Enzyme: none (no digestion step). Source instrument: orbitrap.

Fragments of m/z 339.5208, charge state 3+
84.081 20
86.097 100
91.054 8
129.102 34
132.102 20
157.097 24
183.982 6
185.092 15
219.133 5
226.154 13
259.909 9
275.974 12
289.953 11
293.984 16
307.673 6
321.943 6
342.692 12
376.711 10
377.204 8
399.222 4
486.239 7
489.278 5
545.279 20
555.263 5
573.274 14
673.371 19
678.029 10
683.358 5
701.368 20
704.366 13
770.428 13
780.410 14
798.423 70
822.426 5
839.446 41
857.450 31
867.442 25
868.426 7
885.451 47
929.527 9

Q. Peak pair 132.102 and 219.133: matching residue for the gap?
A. The distance between the peaks is 87.031, which fits the residue mass of serine (S), 87.032.

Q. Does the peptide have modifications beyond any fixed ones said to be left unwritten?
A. No reportable modification.

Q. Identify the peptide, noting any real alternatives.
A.
1) SPKGSARNSL, very high

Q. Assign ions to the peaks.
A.
* 86.097 = imm(L/I)
* 798.423 = b8
* 885.451 = b9
* 867.442 = b9-H2O
* 157.097 = b3(2+)
* 84.081 = imm(K-NH3)
* 132.102 = y1
* 185.092 = b2
* 780.410 = b8-H2O
* 226.154 = int. PK
* 704.366 = y7
* 770.428 = a8
* 342.692 = b7(2+)
* 868.426 = b9-NH3
* 489.278 = y4
* 219.133 = y2

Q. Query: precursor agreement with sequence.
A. Error in ppm: -0.5 (calculated m/z 339.5210).

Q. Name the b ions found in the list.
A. b2, b3, b7, b8 and b9.

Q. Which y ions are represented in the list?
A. y1, y2, y4 and y7.

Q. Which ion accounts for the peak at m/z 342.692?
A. The peak at m/z 342.692 is the ion b7(2+), which here means the first 7 residues (SPKGSAR), charge 2+.